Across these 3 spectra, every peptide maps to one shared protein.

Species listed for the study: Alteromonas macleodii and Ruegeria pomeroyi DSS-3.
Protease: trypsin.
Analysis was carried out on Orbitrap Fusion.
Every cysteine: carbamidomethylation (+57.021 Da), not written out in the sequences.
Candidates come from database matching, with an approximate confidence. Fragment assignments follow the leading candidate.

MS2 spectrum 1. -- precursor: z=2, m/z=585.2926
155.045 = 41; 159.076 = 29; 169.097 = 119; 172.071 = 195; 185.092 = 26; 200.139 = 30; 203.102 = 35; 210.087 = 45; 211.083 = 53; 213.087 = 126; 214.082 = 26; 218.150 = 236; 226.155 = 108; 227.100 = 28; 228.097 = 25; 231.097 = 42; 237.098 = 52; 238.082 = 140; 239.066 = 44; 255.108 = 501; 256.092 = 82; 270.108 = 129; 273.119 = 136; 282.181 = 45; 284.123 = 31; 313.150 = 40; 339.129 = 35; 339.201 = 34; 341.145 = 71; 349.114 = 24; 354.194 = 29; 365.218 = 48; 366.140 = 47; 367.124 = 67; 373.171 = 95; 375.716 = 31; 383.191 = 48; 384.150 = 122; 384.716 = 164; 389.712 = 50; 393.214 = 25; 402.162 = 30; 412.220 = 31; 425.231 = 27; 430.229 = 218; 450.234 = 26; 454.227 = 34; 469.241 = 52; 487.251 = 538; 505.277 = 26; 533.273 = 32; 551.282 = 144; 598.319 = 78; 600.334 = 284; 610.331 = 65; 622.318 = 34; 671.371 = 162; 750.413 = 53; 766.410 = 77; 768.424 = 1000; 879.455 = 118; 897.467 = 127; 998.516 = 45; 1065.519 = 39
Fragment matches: y_2 (218.150); y_4 (430.229); y_5 (487.251); y_6 (600.334); y_7 (671.371); y_8 (768.424); y_8^2 (384.716); y_9 (897.467); y_10 (998.516); b_2 (172.071); b_3 (273.119); b_4 (402.162); y_2-H2O (200.139); y_4-H2O (412.220); y_5-H2O (469.241); y_8-H2O (750.413); y_9-H2O (879.455); b_2-NH3 (155.045); b_3-H2O (255.108); b_3-NH3 (256.092); b_4-H2O (384.150); internal GT (159.076); internal PA (169.097); internal PD-CO (185.092); internal TE-CO (203.102); internal PD (213.087); internal TE (231.097); internal GPD (270.108); internal PAL (282.181); internal PDA (284.123); internal PALG (339.201); internal GPDA (341.145); internal LGPD (383.191); internal PALGPD (551.282)
Assignment: NGTEPALGPDAK, very high

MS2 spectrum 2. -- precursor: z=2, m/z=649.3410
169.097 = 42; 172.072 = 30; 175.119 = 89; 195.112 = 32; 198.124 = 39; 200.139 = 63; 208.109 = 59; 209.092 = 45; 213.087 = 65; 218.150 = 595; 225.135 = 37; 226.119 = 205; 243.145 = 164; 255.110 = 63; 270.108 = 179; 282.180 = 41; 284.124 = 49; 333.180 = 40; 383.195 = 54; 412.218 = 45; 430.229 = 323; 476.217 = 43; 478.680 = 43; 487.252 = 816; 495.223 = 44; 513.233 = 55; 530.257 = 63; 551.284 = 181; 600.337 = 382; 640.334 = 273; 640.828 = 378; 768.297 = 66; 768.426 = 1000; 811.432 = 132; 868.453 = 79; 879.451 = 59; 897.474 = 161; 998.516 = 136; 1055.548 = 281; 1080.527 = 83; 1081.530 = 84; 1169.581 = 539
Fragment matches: y_2 (218.150); y_3 (333.180); y_4 (430.229); y_5 (487.252); y_6 (600.337); y_8 (768.426); y_9 (897.474); y_10 (998.516); y_11 (1055.548); y_12 (1169.581); b_2 (243.145); b_5 (530.257); b_8 (811.432); b_9 (868.453); b_11 (1080.527); y_2-H2O (200.139); y_4-H2O (412.218); y_9-H2O (879.451); b_2-H2O (225.135); b_2-NH3 (226.119); b_5-NH3 (513.233); prec-H2O^2 (640.334); prec-NH3^2 (640.828); internal PA (169.097); internal NG (172.072); internal PD (213.087); internal GPD (270.108); internal PAL (282.180); internal PDA (284.124); internal LGPD (383.195); internal PALGPD (551.284); b_11 13C (1081.530)
Assignment: KNGTEPALGPDAK, very high

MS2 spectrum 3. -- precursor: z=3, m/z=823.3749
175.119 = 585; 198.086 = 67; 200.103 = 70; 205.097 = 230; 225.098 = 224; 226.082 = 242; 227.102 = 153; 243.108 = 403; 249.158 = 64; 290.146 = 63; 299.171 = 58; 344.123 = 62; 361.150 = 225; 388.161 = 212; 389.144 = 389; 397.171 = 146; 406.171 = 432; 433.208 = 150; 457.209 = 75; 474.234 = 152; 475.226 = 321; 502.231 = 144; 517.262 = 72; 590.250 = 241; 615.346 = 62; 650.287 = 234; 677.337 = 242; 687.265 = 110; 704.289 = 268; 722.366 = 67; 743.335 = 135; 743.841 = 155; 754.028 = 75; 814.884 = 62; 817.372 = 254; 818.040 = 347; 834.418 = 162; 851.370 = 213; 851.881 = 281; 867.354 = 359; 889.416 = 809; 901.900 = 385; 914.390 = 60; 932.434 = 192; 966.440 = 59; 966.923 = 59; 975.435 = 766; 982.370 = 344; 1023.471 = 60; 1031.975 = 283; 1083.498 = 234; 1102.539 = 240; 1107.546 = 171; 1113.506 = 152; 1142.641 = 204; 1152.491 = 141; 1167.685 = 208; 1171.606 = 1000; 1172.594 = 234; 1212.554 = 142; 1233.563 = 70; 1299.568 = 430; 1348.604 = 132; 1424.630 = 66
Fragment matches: y_1 (175.119); y_2 (290.146); y_5 (677.337); y_7 (889.416); y_9 (1083.498); y_11 (1299.568); y_11^2 (650.287); y_13^2 (743.335); y_15^2 (851.370); y_16^2 (901.900); y_17^2 (975.435); y_18^2 (1031.975); y_19^2 (1113.506); b_2 (243.108); b_3 (406.171); y_17-H2O^2 (966.440); y_17-NH3^2 (966.923); y_18-NH3^2 (1023.471); b_2-H2O (225.098); b_2-NH3 (226.082); b_3-H2O (388.161); b_3-NH3 (389.144); b_4-NH3 (502.231); b_13-H2O (1424.630); prec-H2O^3 (817.372); y_13^2 13C (743.841)
Assignment: QNYIFTSESVSEGHPDKVCDR, very high
Further peaks fit a co-eluting peptide: QAVDMGLGGEDDAAVAK, 2+, precursor 823.89. Ions: b_2 (200.103); b_3 (299.171); y_10 (932.434); y_12 (1102.539); y_14 (1348.604)

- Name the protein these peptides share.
  S-adenosylmethionine synthase (metK, Q5LLL2, Ruegeria pomeroyi).

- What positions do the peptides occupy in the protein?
  QNYIFTSESVSEGHPDKVCDR (4-24), KNGTEPALGPDAK (161-173), NGTEPALGPDAK (162-173).

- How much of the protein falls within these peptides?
  That is 34 of 393 residues, so 9%.